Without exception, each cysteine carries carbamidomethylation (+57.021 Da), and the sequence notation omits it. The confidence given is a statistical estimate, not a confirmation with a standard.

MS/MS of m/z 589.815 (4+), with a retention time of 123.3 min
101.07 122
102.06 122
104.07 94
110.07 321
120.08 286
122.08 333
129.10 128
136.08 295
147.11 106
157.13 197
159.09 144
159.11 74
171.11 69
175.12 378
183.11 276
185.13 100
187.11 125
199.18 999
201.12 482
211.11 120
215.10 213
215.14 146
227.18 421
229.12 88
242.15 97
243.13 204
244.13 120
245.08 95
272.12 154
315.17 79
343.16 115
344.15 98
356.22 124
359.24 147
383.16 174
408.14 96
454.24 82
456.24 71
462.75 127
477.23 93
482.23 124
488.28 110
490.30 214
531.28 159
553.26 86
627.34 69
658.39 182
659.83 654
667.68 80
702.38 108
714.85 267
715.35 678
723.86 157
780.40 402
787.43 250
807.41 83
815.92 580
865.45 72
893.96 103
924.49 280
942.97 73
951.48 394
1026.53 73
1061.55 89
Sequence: LLEVN(deam)GVALQGAEHHEAVEALR
Estimated confidence: near certain
Matched intensity: 76%
Bonds covered: 16 of 21
Source protein: Protein scribble homolog (SCRIB, Q14160)
Position in protein: 780-801
Protein's organism: Homo sapiens
Marked peaks:
imm. Q	101.07
imm. E	102.06
imm. H	110.07
AL-CO internal	157.13
VA internal	171.11
y(1)	175.12
AL internal	185.13
VN(deam)-CO internal	187.11
a(2)	199.18
EV-CO internal	201.12
EV-H2O internal	211.11
VN(deam) internal	215.10
LE-CO internal	215.14
b(2)	227.18
EV internal	229.12
LQ internal	242.15
LE internal	243.13
VN(deam)G internal	272.12
N(deam)GVA internal	343.16
EVN(deam) internal	344.15
b(3)	356.22
y(3)	359.24
y(8)-NH3++	454.24
y(8)++	462.75
y(4)	488.28
y(9)++	531.28
b(6)	627.34
y(6)	658.39
y(12)++	659.83
y(19)+++	667.68
y(13)-H2O++	714.85
y(13)-NH3++	715.35
y(13)++	723.86
y(14)++	780.40
y(7)	787.43
y(15)-NH3++	807.41
y(15)++	815.92
y(16)++	865.45
y(17)++	893.96
y(8)	924.49
y(18)-NH3++	942.97
y(18)++	951.48
y(9)	1061.55

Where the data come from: In terms of species, the sample is from Homo sapiens. Recorded for this sample: method: Q Exactive, LC-MS/MS. Peptides were produced with trypsin as the protease. The technique used to fragment the peptides was HCD.